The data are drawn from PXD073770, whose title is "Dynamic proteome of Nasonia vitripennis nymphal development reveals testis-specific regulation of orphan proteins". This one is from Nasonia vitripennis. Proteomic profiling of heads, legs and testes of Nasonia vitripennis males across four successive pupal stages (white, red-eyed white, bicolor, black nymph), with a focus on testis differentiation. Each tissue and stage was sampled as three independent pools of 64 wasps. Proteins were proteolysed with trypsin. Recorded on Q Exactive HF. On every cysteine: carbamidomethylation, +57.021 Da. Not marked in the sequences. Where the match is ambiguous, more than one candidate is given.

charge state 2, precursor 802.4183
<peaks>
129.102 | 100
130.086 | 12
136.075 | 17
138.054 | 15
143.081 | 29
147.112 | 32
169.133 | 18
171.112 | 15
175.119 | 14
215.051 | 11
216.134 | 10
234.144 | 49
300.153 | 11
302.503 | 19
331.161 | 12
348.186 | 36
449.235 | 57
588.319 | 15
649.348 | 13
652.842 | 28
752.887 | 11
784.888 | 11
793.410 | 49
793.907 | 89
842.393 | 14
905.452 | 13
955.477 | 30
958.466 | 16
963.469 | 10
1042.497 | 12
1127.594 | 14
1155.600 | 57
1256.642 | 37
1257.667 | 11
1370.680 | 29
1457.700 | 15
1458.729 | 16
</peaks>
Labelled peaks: y1 = 147.112, y2 = 234.144, y3 = 348.186, y4 = 449.235, y6 = 649.348, y10(2+) = 588.319, y11(2+) = 652.842, y13(2+) = 752.887, b2 = 171.112, b3 = 300.153, b7 = 842.393, b8 = 955.477, b9 = 1042.497, b10 = 1155.600, b11 = 1256.642, b12 = 1370.680, b13 = 1457.700, y1-18 = 129.102, y1-17 = 130.086, y2-18 = 216.134, y3-17 = 331.161, a10 = 1127.594, prec-18(2+) = 793.410, prec-17(2+) = 793.907
Hits:
* VAEEQRELSLTNSK (0.99)
PTMs: none; Intensity explained: 79%; Backbone bonds with an ion: 11 of 13; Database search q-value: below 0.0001